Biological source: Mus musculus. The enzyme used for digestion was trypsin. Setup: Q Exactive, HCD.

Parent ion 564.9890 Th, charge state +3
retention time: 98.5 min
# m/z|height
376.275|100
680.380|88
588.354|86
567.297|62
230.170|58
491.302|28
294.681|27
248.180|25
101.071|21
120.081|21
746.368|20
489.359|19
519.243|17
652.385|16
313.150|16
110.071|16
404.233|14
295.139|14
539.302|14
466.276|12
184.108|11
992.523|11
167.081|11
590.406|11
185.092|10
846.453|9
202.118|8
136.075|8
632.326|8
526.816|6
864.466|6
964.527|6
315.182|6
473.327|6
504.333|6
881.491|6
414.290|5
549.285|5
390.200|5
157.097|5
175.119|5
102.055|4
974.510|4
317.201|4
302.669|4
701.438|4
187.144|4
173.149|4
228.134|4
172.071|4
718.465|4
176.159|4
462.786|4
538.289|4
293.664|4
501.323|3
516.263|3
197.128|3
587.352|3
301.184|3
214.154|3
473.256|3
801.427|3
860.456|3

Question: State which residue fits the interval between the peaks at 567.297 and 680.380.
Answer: Observed 113.083, residue mass 113.084, matched to leucine or isoleucine (L/I).

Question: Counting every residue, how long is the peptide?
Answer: The peptide is 11 residues long.

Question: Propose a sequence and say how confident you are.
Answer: [TMT6plex]-SSYLPSQIPDK[TMT6plex]
P(correct): 99%

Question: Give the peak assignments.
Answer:
101.071 Imm-Q
136.075 Imm-Y
157.097 internal PS-CO
167.081 internal PS-H2O
185.092 internal PS
230.170 tag ion
294.681 y3++
295.139 internal PSQ-H2O
313.150 internal PSQ
317.201 b1+
376.275 y1+
404.233 b2+
491.302 y2+
539.302 a3+
549.285 b3-H2O+
567.297 b3+
588.354 y3+
652.385 a4+
680.380 b4+
701.438 y4+
846.453 b6-H2O+
864.466 b6+
964.527 a7+
974.510 b7-H2O+
992.523 b7+

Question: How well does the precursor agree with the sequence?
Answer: Theoretical m/z 564.9906; mass error -2.8 ppm.

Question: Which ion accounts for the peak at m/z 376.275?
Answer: At m/z 376.275 the ion is y1+, which denotes the last residue (K), charge 1+.